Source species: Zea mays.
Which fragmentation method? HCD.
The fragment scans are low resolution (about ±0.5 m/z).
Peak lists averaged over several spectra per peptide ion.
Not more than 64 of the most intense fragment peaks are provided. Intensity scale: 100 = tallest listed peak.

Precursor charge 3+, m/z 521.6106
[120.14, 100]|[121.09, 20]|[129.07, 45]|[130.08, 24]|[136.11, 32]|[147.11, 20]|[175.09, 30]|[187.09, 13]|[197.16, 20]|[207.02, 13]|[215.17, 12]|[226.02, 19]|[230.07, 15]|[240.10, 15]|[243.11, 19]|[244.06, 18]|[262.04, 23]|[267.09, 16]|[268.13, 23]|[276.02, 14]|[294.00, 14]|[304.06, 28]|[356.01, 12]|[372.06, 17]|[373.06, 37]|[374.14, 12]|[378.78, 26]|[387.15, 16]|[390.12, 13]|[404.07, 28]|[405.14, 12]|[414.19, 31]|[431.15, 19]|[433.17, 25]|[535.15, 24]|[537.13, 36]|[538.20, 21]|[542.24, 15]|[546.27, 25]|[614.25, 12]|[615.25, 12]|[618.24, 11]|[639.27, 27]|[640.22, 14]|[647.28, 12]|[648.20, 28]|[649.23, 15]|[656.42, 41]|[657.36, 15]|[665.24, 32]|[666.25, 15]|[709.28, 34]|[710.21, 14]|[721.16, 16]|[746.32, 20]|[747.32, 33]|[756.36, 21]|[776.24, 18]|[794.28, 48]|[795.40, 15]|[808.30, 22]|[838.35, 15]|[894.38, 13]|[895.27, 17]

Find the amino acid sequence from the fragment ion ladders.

Precursor m/z = 521.6106, charge = 3+, neutral mass = 1561.810 Da.

From the C-terminus, the y series, with water plus one proton (19.018) as its origin:
y1 147.11: +128.09 = K/Q
y2 262.04: +114.93 = D
y3 390.12: +128.08 = K/Q
y4 537.13: +147.01 = F
y5 665.24: +128.11 = K/Q
y6 794.28: +129.04 = E
Spacing between the final y ion and MH+: 768.54 = a gap, not read here

b series read N-terminus first; origin at a proton (1.007):
b2 230.07: +229.06 = a gap that could be D + N, or K/Q + T
b4 414.19: +184.12 = a gap that could be A + L/I, or P + S
b5 542.24: +128.05 = K/Q
b6 656.42: +114.18 = N

Joining the ladders at b 656.42 and y 794.28: 113.12 = L/I

Sequence with mass gaps: {229.06}{184.12}(K/Q)NLE(K/Q)F(K/Q)D(K/Q). Read L as L or I.

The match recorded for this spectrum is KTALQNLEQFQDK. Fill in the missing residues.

Gap 229.06 -> KT (229.143)
Gap 184.12 -> AL (184.121)
Its calculated mass is 1561.810 Da, and the precursor gives 1561.810.

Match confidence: 0.99
Labelled peaks: 147.11 -> y1 | 262.04 -> y2 | 390.12 -> y3 | 537.13 -> y4 | 665.24 -> y5 | 794.28 -> y6 | 230.07 -> b2 | 414.19 -> b4 | 542.24 -> b5 | 656.42 -> b6 | 709.28 -> b12²⁺ | 129.07 -> y1-H2O | 373.06 -> y3-NH3 | 647.28 -> y5-H2O | 648.20 -> y5-NH3 | 120.14 -> Imm-F | 374.14 -> y3-NH3+i | 649.23 -> y5-NH3+i | 657.36 -> b6+i | 666.25 -> y5+i | 795.40 -> y6+i